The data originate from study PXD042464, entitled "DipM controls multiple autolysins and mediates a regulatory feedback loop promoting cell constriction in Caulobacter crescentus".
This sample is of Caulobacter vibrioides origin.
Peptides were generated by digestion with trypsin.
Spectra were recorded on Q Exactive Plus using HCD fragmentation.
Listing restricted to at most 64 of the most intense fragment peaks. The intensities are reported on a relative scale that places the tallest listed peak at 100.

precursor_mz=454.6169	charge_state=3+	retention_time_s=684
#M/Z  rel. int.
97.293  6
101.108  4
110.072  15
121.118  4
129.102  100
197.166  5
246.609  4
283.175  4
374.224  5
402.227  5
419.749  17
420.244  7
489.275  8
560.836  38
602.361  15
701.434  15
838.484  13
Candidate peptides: {"KLPGKHVIVNTR": 0.90}
Chemical formula: C61H108N20O15 | Intensity explained: 50% | Bond coverage: 5 of 11 | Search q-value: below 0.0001 | Source protein: Peptidyl-dipeptidase DCP (CCNA_03816, A0A0H3CG38) | Protein's organism: Caulobacter vibrioides | Observed mass: 1360.829 Da
Ion assignments:
| m/z | ion |
|---|---|
| 489.275 | y4 |
| 602.361 | y5 |
| 701.434 | y6 |
| 838.484 | y7 |
| 419.749 | y7²⁺ |
| 560.836 | y10²⁺ |
| 374.224 | y10³⁺ |
| 101.108 | a1 |
| 283.175 | int. PGK |
| 110.072 | immonium H |